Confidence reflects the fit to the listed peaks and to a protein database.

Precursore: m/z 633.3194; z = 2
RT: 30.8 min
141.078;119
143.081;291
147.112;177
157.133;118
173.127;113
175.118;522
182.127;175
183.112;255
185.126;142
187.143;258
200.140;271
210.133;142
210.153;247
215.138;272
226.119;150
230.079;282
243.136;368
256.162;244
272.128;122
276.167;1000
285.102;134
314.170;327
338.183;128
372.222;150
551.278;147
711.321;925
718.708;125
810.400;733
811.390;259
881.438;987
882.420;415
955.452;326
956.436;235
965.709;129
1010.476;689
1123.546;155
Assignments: 175.118 y1; 276.167 y2; 711.321 y5; 810.400 y6; 881.438 y7; 1010.476 y8; 1123.546 y9; 143.081 b2; 256.162 b3; 215.138 int. LE-28; 243.136 int. LE; 314.170 int. ALE
Peptide: AALEAVC(cam)FQTR (99%)
Modifications: carbamidomethylation on C7
Molecular formula: C54H88N16O17S
Monoisotopic mass: 1264.6234 Da
Explained intensity: 59%
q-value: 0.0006
Order not shown by the fragments: C7-Q9

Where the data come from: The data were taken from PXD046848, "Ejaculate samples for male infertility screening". The sample was obtained from Homo sapiens. The study compares the proteome of whole ejaculate with the proteomes of seminal plasma and spermatozoa separated from the same ejaculate. The aim is to judge whether ejaculate can serve as a simple specimen for protein markers of male fertility. Semen came from three healthy normozoospermic fertile donors; each fraction was measured by label-free shotgun proteomics with technical replicate injections. The sample: material: spermatozoa; clinical group: healthy normozoospermic fertile. Enzymatic digestion was performed using trypsin. Data acquired on Q Exactive HF.